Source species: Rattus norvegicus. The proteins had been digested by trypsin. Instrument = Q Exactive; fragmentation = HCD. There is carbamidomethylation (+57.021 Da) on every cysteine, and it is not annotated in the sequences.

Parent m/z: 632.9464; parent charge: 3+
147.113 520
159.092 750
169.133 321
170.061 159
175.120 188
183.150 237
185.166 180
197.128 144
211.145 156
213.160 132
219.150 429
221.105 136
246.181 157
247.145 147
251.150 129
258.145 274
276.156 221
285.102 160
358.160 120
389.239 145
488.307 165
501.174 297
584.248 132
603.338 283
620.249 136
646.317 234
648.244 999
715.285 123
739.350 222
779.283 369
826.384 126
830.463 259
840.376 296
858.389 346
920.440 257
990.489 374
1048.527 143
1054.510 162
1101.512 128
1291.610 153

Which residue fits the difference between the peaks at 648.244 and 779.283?
The peaks are 131.039 apart, matching methionine (M) with residue mass 131.040.

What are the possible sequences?
HM(+15.99)SEFMQCNLDELVK
Reliability: 99%
Alternative assignments: nothing close

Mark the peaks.
147.113 [y1]; 246.181 [y2]; 488.307 [y4]; 603.338 [y5]; 830.463 [y7]; 990.489 [y8]; 285.102 [b2]; 501.174 [b4]; 648.244 [b5]; 779.283 [b6]; 1101.512 [y9-NH3]; 221.105 [b2-CH4SO]; 584.248 [b5-CH4SO]; 715.285 [b6-CH4SO]; 620.249 [a5]; 358.160 [internal-LDE]
Probably co-isolated: FVIHCNSPVWGADKCEELLEK (4+), giving 247.145 [b2]; 276.156 [y2]; 389.239 [y3]; 858.389 [b7]; 920.440 [y7]; 1048.527 [y8]; 1054.510 [b9]; 1291.610 [y11]